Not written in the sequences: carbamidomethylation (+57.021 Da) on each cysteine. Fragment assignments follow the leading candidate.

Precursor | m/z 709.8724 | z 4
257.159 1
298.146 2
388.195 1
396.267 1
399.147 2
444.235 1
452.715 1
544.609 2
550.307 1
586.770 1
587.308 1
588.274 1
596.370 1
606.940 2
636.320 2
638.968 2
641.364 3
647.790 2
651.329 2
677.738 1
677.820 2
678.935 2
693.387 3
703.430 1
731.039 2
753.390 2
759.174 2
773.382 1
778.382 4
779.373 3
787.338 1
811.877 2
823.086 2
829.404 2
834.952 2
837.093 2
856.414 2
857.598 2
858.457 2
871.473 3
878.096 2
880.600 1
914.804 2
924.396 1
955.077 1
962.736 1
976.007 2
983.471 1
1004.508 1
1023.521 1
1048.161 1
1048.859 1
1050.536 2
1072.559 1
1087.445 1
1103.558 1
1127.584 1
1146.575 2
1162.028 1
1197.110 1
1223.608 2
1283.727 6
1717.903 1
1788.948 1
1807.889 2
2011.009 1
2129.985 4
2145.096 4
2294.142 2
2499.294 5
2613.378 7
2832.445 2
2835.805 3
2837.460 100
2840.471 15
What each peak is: y12++ = 641.364; y16++ = 858.457; y20++ = 1072.559; y23 +EII = 2499.294; y24+++ +I = 871.473; b6 = 693.387; b8++ +HG = 444.235; b9 +Y = 1050.536; b14++ = 778.382; b21++ = 1146.575; b10-H2O = 1103.558; b19-H2O++ = 1023.521; b20-H2O = 2145.096
Matches:
1. SHIEIIHGYATFADGPRPTVEVNGKK (prob. 0.90)
Calculated monoisotopic mass: 2835.4668 Da
Intensity explained: 13%
Bonds covered: 8 of 25
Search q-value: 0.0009
Protein match: Glutathione reductase, mitochondrial (Gsr, P47791)
Species: Mus musculus
Neutral mass: 2835.460 Da
Residues the ladder does not order: S1-H2, E4-I6, H7-G8, T11-D14, G15-E21, V22-K26

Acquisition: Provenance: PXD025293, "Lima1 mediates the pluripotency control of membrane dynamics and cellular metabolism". The sample comes from Mus musculus. Recorded for this sample: treatment: proximity-dependent biotinylation of Lima1 interactors; extract: anti-biotin antibody enrichment of biotinylated peptides. Digestion: trypsin. What were the spectra measured on? timsTOF Pro. The peak lists were processed by MaxQuant, which moves fragments of known charge to their 1+ m/z.